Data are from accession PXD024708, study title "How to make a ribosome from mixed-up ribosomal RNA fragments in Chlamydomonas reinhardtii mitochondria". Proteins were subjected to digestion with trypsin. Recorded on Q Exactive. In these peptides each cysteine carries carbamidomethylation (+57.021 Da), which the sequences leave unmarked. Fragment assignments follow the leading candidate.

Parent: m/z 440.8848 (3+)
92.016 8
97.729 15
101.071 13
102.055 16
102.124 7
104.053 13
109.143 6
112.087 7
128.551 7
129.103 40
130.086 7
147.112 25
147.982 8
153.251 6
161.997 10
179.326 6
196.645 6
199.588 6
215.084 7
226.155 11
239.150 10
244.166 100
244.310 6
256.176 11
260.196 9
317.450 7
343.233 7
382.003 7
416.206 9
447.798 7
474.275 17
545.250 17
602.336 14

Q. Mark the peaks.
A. 147.11 y1, 244.17 y2, 343.23 y3, 474.28 y4, 602.34 y6, 256.18 b2, 416.21 b3, 545.25 b4, 129.10 y1-18, 130.09 y1-17, 226.16 y2-18, 239.15 b2-17, 102.06 Imm-E, 104.05 Imm-M, 112.09 Imm-R-17

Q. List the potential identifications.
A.
1. VRCESSGAMVPK | 99%

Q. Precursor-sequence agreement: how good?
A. The m/z calculates to 440.8848, so the error is 0.0 ppm.